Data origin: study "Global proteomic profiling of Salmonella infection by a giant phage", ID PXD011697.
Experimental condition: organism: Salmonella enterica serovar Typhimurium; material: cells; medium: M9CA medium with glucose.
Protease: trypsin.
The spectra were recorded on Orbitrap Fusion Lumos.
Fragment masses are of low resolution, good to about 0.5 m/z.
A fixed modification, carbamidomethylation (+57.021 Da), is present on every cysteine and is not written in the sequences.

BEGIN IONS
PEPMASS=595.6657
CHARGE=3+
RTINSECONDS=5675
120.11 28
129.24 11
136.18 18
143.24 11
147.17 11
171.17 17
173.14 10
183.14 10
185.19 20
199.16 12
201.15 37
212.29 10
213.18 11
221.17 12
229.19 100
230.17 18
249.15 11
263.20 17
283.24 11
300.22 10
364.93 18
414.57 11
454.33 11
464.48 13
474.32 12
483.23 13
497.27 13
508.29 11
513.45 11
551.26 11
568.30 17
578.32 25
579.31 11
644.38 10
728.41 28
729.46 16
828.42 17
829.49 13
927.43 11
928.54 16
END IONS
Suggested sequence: IVNM[Oxidation]VALAVVEAQTTPL (strong, 90%)
Modified residues: oxidation on M4
Chemical formula: C79H137N19O25S
Calculated monoisotopic mass: 1783.9754 Da
Precursor error: -0.1 ppm
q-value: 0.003
Measured neutral mass: 1783.975 Da
Order not fixed by the main ion series: I1-V2, N3-M4, V5-A6, L7-A8, V10-E11, A12-T14, P16-L17
Peaks accounted for: 185.19 a2; 213.18 b2; 229.19 y2; 464.48 b9++; 474.32 b4; 578.32 b11++; 644.38 b6; 728.41 b14++; 828.42 b8; 927.43 b9